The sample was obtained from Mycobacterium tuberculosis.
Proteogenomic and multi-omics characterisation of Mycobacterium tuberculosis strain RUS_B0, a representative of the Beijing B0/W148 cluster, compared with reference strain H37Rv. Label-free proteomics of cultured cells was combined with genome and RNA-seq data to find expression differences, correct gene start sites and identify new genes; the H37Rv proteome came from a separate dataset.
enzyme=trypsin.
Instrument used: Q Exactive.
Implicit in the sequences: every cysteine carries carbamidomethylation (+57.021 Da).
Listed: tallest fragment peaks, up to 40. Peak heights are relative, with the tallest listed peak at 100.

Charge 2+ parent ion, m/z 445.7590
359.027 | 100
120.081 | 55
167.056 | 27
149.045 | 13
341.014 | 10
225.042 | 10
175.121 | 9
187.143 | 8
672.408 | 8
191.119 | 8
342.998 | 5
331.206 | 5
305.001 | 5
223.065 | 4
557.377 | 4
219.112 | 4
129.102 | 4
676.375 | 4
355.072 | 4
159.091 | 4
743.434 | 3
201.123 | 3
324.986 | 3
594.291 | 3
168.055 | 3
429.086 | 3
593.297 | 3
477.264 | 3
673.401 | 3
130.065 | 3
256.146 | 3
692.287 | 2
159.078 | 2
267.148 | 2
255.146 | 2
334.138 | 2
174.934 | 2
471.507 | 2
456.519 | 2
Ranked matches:
1) FADLLGVR (confidence 0.99)
Modified residues: none; Calculated monoisotopic mass: 889.5022 Da; Precursor error: +1.5 ppm; Backbone bonds with an ion: 5 of 7; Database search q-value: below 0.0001; Source protein: Uncharacterized protein Rv2003c (Rv2003c, P9WJZ5); Location: 111-118; Species: Mycobacterium tuberculosis; Observed mass: 889.503 Da
Ions assigned:
359.027 | 100 (?)
120.081 | 55 (imm. F)
167.056 | 27 (?)
149.045 | 13 (?)
341.014 | 10 (?)
225.042 | 10 (?)
175.121 | 9 (y1)
187.143 | 8 (?)
672.408 | 8 (y6)
191.119 | 8 (a2)
342.998 | 5 (?)
331.206 | 5 (y3)
305.001 | 5 (?)
223.065 | 4 (?)
557.377 | 4 (y5)
219.112 | 4 (b2)
129.102 | 4 (?)
676.375 | 4 (?)
355.072 | 4 (?)
159.091 | 4 (?)
743.434 | 3 (y7)
201.123 | 3 (?)
324.986 | 3 (?)
594.291 | 3 (?)
168.055 | 3 (?)
429.086 | 3 (?)
593.297 | 3 (?)
477.264 | 3 (?)
673.401 | 3 (?)
130.065 | 3 (?)
256.146 | 3 (?)
692.287 | 2 (?)
159.078 | 2 (?)
267.148 | 2 (?)
255.146 | 2 (?)
334.138 | 2 (b3)
174.934 | 2 (?)
471.507 | 2 (?)
456.519 | 2 (?)